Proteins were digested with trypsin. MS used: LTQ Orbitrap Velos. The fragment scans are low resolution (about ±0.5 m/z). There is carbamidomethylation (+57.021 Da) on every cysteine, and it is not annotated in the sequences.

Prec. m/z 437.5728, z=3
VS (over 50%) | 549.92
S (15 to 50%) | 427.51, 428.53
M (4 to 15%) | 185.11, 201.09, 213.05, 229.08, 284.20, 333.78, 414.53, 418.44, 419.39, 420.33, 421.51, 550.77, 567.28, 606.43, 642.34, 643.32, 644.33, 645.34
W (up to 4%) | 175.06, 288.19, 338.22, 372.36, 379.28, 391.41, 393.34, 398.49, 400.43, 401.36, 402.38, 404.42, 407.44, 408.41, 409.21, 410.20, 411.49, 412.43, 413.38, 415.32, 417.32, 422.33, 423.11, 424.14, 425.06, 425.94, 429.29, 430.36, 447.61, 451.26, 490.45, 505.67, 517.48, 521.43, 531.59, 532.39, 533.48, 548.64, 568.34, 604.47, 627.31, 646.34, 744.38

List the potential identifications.
* VLGFIDVPGHEK (confidence 95%)

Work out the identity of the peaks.
567.28 y5, 333.78 y6 2+, 549.92 y10 2+, 606.43 y11 2+, 213.05 b2, 417.32 b4, 645.34 b6, 744.38 b7, 185.11 a2, 568.34 y5 13C, 646.34 b6 13C

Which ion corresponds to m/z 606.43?
m/z 606.43 = y11 2+; the last 11 residues (LGFIDVPGHEK), charge 2+.

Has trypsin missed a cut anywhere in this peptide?
None present.

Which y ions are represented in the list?
y5, y6, y10 and y11.